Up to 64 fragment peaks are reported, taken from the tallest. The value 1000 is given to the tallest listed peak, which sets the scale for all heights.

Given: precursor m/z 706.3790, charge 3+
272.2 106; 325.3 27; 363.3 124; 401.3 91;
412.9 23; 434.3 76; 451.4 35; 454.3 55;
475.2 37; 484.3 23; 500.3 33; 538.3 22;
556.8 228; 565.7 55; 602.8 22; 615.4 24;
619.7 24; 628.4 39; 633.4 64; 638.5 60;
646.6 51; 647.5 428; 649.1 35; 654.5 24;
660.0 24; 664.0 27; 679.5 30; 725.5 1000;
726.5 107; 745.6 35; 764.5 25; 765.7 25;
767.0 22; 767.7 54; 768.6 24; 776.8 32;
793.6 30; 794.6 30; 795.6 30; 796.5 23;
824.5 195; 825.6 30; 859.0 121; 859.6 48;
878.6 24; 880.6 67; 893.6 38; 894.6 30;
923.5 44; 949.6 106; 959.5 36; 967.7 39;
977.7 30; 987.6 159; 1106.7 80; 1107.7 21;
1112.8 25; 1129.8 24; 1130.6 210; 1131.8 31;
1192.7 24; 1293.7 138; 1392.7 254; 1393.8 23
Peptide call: [+304.2054]-EYGLLSYYVPQVEPR, probability 99%
PTMs: an iTRAQ 8-plex tag on the N-terminus; Chemical formula: C92[13C]7H149N22[15N]O28; Calculated mass: 2116.1148 Da; Intensity explained: 73%; Backbone bonds with an ion: 11 of 14; Protein match: Small ribosomal subunit protein mS40 (Mrps18b, F6Q5K7); Protein positions: 160-174
Fragment assignments: y6 = 725.5; b8²⁺ = 647.5; b9 = 1392.7; b7-H2O²⁺ = 556.8; b7 = 1130.6; y7 = 824.5; y8 = 987.6; b8 = 1293.7; y6²⁺ = 363.3; b12²⁺ = 859.0; y6+i = 726.5; b6-H2O = 949.6; y2 = 272.2; y3 = 401.3; b1 = 434.3; b5 = 880.6; y5 = 628.4; b6 = 967.7; b10²⁺ = 745.6; y4 = 500.3; b7+i = 1131.8; y7+i = 825.6; b3 = 654.5; y7²⁺ = 412.9; b9+i = 1393.8

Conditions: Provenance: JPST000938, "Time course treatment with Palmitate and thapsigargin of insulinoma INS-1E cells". Sampled organism(s): Rattus rattus. Conditions of this sample: material: INS-1E insulinoma cells; strain: INS-1E. Digestion protease: trypsin. Data were collected with CID fragmentation on LTQ Orbitrap Velos. MS2 resolution: low (0.5 m/z tolerance).